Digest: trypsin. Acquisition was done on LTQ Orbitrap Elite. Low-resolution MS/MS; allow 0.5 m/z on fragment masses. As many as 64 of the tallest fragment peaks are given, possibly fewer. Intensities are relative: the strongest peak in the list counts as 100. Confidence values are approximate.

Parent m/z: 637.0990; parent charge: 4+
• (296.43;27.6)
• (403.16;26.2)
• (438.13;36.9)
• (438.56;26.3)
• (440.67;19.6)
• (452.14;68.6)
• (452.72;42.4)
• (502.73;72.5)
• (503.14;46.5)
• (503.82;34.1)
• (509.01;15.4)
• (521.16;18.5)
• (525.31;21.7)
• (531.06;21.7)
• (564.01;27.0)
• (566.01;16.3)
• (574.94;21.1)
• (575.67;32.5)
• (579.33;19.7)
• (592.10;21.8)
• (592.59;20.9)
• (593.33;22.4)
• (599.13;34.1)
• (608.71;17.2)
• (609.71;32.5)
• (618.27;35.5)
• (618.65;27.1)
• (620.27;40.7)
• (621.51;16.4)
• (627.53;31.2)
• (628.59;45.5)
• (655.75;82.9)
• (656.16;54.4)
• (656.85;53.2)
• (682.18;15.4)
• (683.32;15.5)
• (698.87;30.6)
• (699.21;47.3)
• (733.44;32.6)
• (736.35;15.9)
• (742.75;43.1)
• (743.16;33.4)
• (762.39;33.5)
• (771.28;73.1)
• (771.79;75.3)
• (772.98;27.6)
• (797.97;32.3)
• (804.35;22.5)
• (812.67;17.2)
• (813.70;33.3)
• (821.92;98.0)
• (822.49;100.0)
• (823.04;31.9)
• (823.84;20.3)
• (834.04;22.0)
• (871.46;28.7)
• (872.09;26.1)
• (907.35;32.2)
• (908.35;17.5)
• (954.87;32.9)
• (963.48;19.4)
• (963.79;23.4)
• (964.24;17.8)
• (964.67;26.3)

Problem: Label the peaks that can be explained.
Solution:
b(5) or y(4)	521.16
b(12)²⁺	574.94
y(11)²⁺	592.10
b(13)²⁺	618.27
b(6)	620.27
y(13)²⁺	655.75
b(7)	733.44
y(15)²⁺	742.75
y(16)²⁺	771.79
b(8) or y(7)-H2O	804.35
y(17)²⁺	821.92
y(7)	822.49
y(18)²⁺	871.46
y(19)²⁺	907.35
y(20)²⁺	963.79

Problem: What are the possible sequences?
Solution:
1. SAKHPVIAVTGSSGAGTTTTSLAFRK: 99%